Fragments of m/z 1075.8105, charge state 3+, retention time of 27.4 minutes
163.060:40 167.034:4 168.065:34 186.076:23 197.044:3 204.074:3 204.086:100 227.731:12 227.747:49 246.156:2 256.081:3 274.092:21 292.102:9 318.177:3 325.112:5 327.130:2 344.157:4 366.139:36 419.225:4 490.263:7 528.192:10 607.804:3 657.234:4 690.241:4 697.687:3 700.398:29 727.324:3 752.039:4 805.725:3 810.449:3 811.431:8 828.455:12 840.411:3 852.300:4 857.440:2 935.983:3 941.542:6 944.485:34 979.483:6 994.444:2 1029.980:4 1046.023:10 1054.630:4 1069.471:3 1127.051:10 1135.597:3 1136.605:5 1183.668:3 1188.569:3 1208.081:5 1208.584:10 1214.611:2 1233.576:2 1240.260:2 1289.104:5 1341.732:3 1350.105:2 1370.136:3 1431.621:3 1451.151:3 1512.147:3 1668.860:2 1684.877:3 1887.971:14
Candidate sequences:
1) HAC[Carbamidomethyl]NNQGEVSAPSPDLSC[Carbamidomethyl]SPPSEASASAGVGGK (0.60)
2) TGLYC[Carbamidomethyl]RDQAHAERWAMTSETSSGSHC[Carbamidomethyl]AR (0.15)
3) none of these (0.25)
Annotation (best match): 1431.621 b14-H2O, 607.804 y14++, 1214.611 y14

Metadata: Digestion protease: trypsin. Precursors were fragmented using HCD.